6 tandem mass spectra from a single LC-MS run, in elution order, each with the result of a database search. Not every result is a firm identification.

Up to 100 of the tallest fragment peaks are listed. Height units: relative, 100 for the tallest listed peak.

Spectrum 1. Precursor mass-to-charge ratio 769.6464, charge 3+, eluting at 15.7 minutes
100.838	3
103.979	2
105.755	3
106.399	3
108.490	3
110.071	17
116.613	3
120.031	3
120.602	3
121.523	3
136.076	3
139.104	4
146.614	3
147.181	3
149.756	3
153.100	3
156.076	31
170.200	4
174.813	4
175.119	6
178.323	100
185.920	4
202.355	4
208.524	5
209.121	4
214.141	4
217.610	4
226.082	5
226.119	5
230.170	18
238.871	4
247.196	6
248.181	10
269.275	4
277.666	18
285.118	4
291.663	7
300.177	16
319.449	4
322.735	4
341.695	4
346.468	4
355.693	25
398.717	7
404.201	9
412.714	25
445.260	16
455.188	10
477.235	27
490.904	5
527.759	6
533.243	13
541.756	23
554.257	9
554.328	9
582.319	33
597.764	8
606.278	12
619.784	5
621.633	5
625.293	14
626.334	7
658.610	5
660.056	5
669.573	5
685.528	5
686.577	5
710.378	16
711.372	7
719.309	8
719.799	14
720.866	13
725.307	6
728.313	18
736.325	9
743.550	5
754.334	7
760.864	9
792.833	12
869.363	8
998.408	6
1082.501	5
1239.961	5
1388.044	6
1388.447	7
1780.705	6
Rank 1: (+229.16)-QSHQNEEEEDEAVS(+79.97)TEH (confidence 65%); else (+229.16)-QSHQNEEEEDEAVST(+79.97)EH (confidence 30%)
Neutral mass: 2305.917 Da
Peaks accounted for under the best match: [(582.319, "b3"), (156.076, "y1"), (477.235, "b6^2+"), (355.693, "b4^2+"), (412.714, "b5^2+"), (541.756, "b7^2+"), (728.313, "b10^2+"), (230.170, "intact tag"), (110.071, "immonium H"), (445.260, "b2"), (710.378, "b4"), (625.293, "y6-H3PO4"), (719.799, "b10-NH3^2+"), (533.243, "b7-NH3^2+"), (606.278, "b8^2+"), (792.833, "b11^2+"), (455.188, "y4-H3PO4"), (404.201, "b5-NH3^2+"), (554.257, "y5-H3PO4"), (554.328, "a3"), (597.764, "b8-NH3^2+"), (719.309, "b10-H2O^2+"), (869.363, "y8-H3PO4"), (754.334, "y7-H3PO4"), (291.663, "b3^2+"), (998.408, "y9-H3PO4"), (1082.501, "b7"), (285.118, "y2")]

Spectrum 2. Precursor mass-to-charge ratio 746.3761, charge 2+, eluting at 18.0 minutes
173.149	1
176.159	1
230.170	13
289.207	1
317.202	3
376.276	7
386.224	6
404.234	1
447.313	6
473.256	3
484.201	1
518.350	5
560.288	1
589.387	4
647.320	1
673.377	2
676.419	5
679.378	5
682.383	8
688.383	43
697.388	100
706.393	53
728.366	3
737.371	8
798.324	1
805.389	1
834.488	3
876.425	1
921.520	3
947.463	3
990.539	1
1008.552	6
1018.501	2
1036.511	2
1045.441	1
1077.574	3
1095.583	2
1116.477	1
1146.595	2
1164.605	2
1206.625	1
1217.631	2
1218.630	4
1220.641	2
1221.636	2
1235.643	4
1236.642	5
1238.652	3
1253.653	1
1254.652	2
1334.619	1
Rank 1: (+229.16)-SS(+79.97)SSSASAAAK(+229.16) (confidence 80%); else (+229.16)-S(+79.97)SSSSASAAAK(+229.16) (confidence 10%)
Neutral mass: 1490.738 Da
Peaks accounted for under the best match: [(697.388, "precursor-H3PO4^2+"), (230.170, "intact tag"), (737.371, "precursor-H2O^2+"), (376.276, "y1"), (1008.552, "y9"), (447.313, "y2"), (386.224, "b2-H3PO4"), (676.419, "y5"), (518.350, "y3"), (589.387, "y4"), (317.202, "b1"), (921.520, "y8"), (834.488, "y7"), (473.256, "b3-H3PO4"), (1077.574, "y10-H3PO4"), (947.463, "b9-H3PO4"), (1018.501, "b10-H3PO4"), (876.425, "b8-H3PO4"), (805.389, "b7-H3PO4"), (1045.441, "b9"), (1116.477, "b10"), (647.320, "b5-H3PO4"), (484.201, "b2"), (990.539, "y9-H2O"), (560.288, "b4-H3PO4"), (798.324, "b6-H2O"), (289.207, "a1")]

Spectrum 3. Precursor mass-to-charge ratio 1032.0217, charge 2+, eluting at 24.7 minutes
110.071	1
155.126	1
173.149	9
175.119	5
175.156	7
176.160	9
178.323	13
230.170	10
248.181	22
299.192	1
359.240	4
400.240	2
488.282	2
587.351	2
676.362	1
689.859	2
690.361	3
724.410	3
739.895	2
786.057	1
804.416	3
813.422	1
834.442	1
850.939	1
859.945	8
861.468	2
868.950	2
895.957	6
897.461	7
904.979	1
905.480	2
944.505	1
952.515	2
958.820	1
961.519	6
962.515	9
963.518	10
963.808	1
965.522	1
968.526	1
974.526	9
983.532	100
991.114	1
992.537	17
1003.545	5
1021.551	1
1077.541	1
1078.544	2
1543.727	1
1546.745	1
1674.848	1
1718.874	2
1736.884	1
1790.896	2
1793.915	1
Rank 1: (+229.16)-ARSTS(+79.97)ATDTHHVELAR selected as M+2 (confidence 25%); else (+229.16)-ARS(+79.97)TSATDTHHVELAR selected as M+2 (confidence 25%); else (+229.16)-ARSTSAT(+79.97)DTHHVELAR selected as M+2 (confidence 20%); else (+229.16)-ARST(+79.97)SATDTHHVELAR selected as M+2 (confidence 15%)
Neutral mass: 2062.029 Da (M+2 peak)
Peaks accounted for under the best match: [(963.518, "y8 iso1"), (230.170, "intact tag"), (962.515, "y8"), (175.119, "y1"), (359.240, "y3"), (724.410, "y6"), (861.468, "y7"), (587.351, "y5"), (488.282, "y4"), (1078.544, "y9 iso1"), (944.505, "y8-H2O"), (1077.541, "y9"), (110.071, "immonium H")]

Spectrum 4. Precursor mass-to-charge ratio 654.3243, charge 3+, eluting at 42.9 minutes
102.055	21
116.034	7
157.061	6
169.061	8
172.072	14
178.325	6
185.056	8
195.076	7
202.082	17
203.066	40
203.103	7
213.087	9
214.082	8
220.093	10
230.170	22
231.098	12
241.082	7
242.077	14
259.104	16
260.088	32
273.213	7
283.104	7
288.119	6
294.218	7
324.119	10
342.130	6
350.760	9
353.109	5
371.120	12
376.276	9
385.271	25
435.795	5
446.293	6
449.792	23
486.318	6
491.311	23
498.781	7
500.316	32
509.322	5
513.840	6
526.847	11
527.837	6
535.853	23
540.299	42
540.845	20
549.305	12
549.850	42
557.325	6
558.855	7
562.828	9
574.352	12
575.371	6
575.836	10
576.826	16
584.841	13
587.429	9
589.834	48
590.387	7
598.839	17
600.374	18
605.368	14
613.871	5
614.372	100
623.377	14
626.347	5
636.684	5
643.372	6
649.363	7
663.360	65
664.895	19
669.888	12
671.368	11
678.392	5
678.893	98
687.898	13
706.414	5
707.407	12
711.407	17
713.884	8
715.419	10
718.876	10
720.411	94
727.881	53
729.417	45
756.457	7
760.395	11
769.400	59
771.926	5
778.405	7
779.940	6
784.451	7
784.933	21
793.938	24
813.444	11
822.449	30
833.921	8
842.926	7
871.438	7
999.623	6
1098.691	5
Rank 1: (+229.16)-K(+229.16)LS(+79.97)ETVEETEGNS (confidence 99%)
Theoretical neutral mass: 1959.9444 Da; Mass error: +3.4 ppm; Neutral mass: 1959.951 Da
Peaks accounted for: [(614.372, "b7-H3PO4^2+"), (678.893, "b8-H3PO4^2+"), (663.360, "b7^2+"), (769.400, "b9-H2O^2+"), (727.881, "b8^2+"), (589.834, "b6-H2O^2+"), (729.417, "b9-H3PO4^2+"), (549.850, "b6-H3PO4^2+"), (540.299, "b5-H2O^2+"), (203.066, "y2-NH3"), (500.316, "b5-H3PO4^2+"), (260.088, "y3-NH3"), (822.449, "b11-H3PO4^2+"), (385.271, "b3-H3PO4^2+"), (793.938, "b10-H3PO4^2+"), (449.792, "b4-H3PO4^2+"), (230.170, "intact tag"), (102.055, "immonium E"), (598.839, "b6^2+"), (202.082, "y2-H2O"), (259.104, "y3-H2O"), (172.072, "GN internal"), (231.098, "ET internal"), (549.305, "b5^2+"), (220.093, "y2"), (718.876, "b8-H2O^2+"), (350.760, "b2^2+"), (587.429, "b1"), (213.087, "ET-H2O internal"), (833.921, "b10-H2O^2+"), (871.438, "b11^2+"), (203.103, "ET-CO internal"), (778.405, "b9^2+"), (842.926, "b10^2+"), (498.781, "b4^2+"), (294.218, "b1^2+"), (288.119, "TEG internal"), (999.623, "b5-H3PO4"), (1098.691, "b6-H3PO4")]

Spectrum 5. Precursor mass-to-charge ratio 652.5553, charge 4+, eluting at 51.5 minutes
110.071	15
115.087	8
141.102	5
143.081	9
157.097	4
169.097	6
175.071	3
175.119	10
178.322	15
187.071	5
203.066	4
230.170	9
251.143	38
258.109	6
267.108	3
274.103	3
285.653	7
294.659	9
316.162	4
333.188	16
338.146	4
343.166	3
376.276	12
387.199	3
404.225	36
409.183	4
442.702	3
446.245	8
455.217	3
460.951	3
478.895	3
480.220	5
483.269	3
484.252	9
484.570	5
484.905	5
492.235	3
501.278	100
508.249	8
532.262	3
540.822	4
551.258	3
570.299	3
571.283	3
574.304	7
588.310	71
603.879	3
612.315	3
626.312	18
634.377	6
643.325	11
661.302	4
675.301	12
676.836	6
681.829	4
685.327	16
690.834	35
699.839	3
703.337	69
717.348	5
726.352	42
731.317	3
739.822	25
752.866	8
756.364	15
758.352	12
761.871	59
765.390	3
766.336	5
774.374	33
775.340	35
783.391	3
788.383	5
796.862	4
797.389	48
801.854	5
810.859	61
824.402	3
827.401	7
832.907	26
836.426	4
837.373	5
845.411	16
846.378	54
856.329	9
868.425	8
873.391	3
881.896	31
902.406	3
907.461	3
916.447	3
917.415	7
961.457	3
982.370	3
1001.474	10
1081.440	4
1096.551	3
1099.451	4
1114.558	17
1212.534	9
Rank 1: (+229.16)-SEQS(+79.97)N(+0.98)GSVLHEAAAAAADSPAGTR (confidence 90%)
Theoretical neutral mass: 2606.1813 Da; Mass error: +4.2 ppm; Neutral mass: 2606.192 Da
Peaks accounted for: [(501.278, "y5"), (588.310, "y6"), (703.337, "y7"), (810.859, "b13^2+"), (761.871, "b13-H3PO4^2+"), (846.378, "b14^2+"), (797.389, "b14-H3PO4^2+"), (726.352, "b12-H3PO4^2+"), (251.143, "y5^2+"), (404.225, "y4"), (775.340, "b12^2+"), (690.834, "b11-H3PO4^2+"), (774.374, "y8"), (881.896, "b15^2+"), (832.907, "b15-H3PO4^2+"), (739.822, "b11^2+"), (626.312, "b10-H3PO4^2+"), (1114.558, "b9-H3PO4"), (333.188, "y3"), (685.327, "y7-H2O"), (845.411, "y9"), (756.364, "y8-H2O"), (110.071, "immonium H"), (758.352, "b5-H3PO4"), (675.301, "b10^2+"), (643.325, "b4-H3PO4"), (175.119, "y1"), (1001.474, "b8-H3PO4"), (1212.534, "b9"), (484.252, "y5-NH3"), (294.659, "y6^2+"), (230.170, "intact tag"), (856.329, "b5"), (143.081, "AA internal"), (115.087, "AA-CO internal"), (446.245, "b2"), (868.425, "b16-H3PO4^2+"), (917.415, "b16^2+"), (285.653, "y6-H2O^2+"), (827.401, "y9-H2O"), (574.304, "b3"), (258.109, "EQ internal"), (169.097, "PA internal"), (837.373, "b14-H2O^2+"), (187.071, "AD internal"), (766.336, "b12-H2O^2+"), (801.854, "b13-H2O^2+"), (141.102, "PA-CO internal"), (316.162, "y3-NH3"), (1099.451, "b8"), (203.066, "DS internal"), (338.146, "HEA internal"), (1081.440, "b8-H2O"), (409.183, "HEAA internal"), (873.391, "b15-NH3^2+"), (902.406, "b7-H3PO4"), (343.166, "y7-H2O^2+"), (175.071, "DS-CO internal"), (274.103, "ADS internal"), (916.447, "y10"), (570.299, "y6-H2O"), (267.108, "HE internal"), (483.269, "y5-H2O"), (571.283, "y6-NH3"), (387.199, "y4-NH3"), (961.457, "b18-H3PO4^2+"), (982.370, "b7-H2O")]

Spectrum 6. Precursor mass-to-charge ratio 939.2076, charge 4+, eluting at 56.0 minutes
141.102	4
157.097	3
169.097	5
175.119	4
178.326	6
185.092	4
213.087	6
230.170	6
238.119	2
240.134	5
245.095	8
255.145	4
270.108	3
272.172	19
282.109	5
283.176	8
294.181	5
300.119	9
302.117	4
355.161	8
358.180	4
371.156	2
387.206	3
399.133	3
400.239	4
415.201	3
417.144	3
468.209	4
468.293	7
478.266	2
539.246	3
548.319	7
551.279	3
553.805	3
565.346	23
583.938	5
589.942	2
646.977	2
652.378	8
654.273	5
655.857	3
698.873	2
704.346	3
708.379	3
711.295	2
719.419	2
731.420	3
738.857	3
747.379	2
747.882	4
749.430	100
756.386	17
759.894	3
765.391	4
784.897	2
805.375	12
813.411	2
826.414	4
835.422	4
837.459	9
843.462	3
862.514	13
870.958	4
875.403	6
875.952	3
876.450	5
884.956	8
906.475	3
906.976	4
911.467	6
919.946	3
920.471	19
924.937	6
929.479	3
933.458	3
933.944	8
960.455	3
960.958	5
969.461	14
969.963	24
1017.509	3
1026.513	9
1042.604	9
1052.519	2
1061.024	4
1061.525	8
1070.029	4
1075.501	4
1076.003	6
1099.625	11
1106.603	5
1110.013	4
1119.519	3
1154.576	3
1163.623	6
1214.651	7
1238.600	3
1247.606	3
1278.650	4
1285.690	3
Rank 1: (+229.16)-TS(+79.97)LSSLRSEHSN(+0.98)GTVAPDSPAADGPM(+15.99)LPSPPVPR (confidence 90%)
Theoretical neutral mass: 3752.7920 Da; Mass error: +2.5 ppm; Neutral mass: 3752.801 Da
Peaks accounted for: [(749.430, "y7"), (969.963, "b16^2+ iso1"), (565.346, "y5"), (920.471, "b16-H3PO4^2+"), (272.172, "y2"), (756.386, "b12-H3PO4^2+"), (969.461, "b16^2+"), (862.514, "y8"), (805.375, "b12^2+"), (1099.625, "y11-CH4SO"), (300.119, "PDS internal"), (1026.513, "b18-H3PO4^2+"), (1042.604, "y10-CH4SO"), (245.095, "PM(+15.99) internal"), (283.176, "y5^2+"), (884.956, "b15-H3PO4^2+"), (355.161, "PAAD internal"), (933.944, "b15^2+"), (652.378, "y6"), (468.293, "y4"), (548.319, "y5-NH3"), (1214.651, "y12-CH4SO"), (1163.623, "y11"), (1076.003, "b18^2+ iso1"), (875.403, "b14-H2O^2+"), (213.087, "PD internal"), (230.170, "intact tag"), (924.937, "b15-H2O^2+"), (960.958, "b16-NH3^2+"), (1106.603, "y10"), (294.181, "PPV internal"), (282.109, "PDS-H2O internal"), (169.097, "AP internal"), (240.134, "PAA internal"), (400.239, "b2-H3PO4"), (1278.650, "y12"), (835.422, "b14-H3PO4^2+"), (175.119, "y1"), (302.117, "GPM(+15.99) internal"), (1070.029, "b19-H3PO4^2+"), (141.102, "AP-CO internal"), (358.180, "PM(+15.99)L internal"), (1075.501, "b18^2+"), (185.092, "SP internal"), (255.145, "y2-NH3"), (1110.013, "b19-H2O^2+"), (468.209, "PDSPA internal"), (539.246, "PDSPAA internal"), (738.857, "b11-H2O^2+"), (704.346, "b10^2+"), (417.144, "DGPM(+15.99) internal"), (415.201, "GPM(+15.99)L internal"), (553.805, "y10^2+"), (960.455, "b16-H2O^2+"), (270.108, "DGP internal"), (157.097, "SP-CO internal"), (731.420, "y7-H2O"), (1285.690, "y13-CH4SO"), (478.266, "PSPPV internal"), (589.942, "b14^3+"), (698.873, "b11-H3PO4^2+"), (784.897, "b13-H3PO4^2+"), (371.156, "APDS internal")]

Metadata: Source organism: Mus musculus. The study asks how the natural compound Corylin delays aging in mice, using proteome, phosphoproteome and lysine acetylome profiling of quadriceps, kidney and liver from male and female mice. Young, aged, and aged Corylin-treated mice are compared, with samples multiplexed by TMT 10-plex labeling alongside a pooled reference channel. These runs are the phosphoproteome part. Tissue proteins extracted, trypsin digested, TMT 10-plex labeled and pooled; acetyl-lysine immunoaffinity enrichment, then TiO2 phosphopeptide enrichment of flow-through; 2D nanoLC-MS/MS on Dionex UltiMate 3000 with Orbitrap Fusion Lumos, MS2 quantification. The digest was prepared with trypsin. Measurements were performed with Orbitrap Fusion Lumos as the instrument.